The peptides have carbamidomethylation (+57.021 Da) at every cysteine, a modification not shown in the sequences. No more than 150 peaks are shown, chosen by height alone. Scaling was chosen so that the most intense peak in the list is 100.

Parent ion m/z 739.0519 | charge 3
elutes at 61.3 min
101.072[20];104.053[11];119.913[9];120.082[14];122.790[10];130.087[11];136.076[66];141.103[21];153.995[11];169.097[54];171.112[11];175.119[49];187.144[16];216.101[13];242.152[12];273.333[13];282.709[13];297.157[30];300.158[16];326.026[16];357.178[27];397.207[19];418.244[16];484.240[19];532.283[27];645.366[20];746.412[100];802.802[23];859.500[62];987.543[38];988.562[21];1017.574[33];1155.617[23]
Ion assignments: y1+ (175.119); y4+ (418.244); y5+ (532.283); y6+ (645.366); y7+ (746.412); y8+ (859.500); y9+ (987.543); b2+ (242.152); b3+ (357.178); internal PA-CO (141.103); internal PA (169.097); internal PAQ (297.157); internal AID (300.158); internal PAID (397.207); Q immonium (101.072); Y immonium (136.076)
First choice: LQDYGSPAIDPAQLTINGVSR (90%)
Formula: C96H155N27O33
Theoretical neutral mass: 2214.1281 Da
Explained intensity: 68%
Bonds covered: 9 of 20
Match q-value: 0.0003
Source protein: Lipoprotein (HMPREF9195_00140, A0AA87NSX3)
Residues whose order the peaks leave open: L1-Q2, Y4-A12, G18-S20

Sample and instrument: Recorded for this sample: material: cell pellet. Protein digestion was performed with trypsin. Spectra from Q Exactive.